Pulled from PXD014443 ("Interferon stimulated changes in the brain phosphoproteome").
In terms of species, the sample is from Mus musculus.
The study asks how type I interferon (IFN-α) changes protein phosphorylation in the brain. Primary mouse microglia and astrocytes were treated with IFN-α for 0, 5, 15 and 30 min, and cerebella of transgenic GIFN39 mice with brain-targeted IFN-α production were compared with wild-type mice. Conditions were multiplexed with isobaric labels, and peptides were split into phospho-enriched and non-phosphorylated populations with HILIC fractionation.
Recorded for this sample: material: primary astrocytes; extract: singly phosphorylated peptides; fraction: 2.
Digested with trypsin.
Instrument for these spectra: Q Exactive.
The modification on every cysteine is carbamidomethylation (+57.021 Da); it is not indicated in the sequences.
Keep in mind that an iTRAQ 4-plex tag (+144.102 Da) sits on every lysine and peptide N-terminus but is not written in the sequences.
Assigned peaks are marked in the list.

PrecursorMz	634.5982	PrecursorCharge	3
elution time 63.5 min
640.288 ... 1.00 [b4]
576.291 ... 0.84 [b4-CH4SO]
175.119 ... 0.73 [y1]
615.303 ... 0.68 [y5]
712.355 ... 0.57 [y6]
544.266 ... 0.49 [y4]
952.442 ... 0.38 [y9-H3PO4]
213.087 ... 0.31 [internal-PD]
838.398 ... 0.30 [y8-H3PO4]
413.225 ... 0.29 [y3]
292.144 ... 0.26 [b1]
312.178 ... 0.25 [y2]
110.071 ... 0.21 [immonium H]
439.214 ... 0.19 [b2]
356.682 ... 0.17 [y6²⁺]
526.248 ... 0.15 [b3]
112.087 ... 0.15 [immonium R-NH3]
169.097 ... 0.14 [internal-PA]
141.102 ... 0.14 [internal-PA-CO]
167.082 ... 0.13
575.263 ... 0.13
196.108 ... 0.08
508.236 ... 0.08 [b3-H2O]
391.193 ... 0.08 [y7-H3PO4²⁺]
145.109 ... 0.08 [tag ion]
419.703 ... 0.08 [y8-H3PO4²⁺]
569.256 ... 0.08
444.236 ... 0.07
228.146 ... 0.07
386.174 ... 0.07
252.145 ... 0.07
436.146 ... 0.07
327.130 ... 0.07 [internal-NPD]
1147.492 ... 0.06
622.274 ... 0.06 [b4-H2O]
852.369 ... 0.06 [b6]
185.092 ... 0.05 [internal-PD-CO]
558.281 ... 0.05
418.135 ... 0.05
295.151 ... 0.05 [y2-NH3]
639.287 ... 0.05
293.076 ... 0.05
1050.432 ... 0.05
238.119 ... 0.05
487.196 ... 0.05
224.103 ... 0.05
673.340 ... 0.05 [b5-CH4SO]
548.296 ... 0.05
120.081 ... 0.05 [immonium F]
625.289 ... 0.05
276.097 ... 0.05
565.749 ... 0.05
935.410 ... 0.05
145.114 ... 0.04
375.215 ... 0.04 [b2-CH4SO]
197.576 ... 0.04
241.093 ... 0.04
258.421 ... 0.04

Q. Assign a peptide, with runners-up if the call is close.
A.
1. M(ox)FSNPDNGS(ph)PAMTHR (very strong)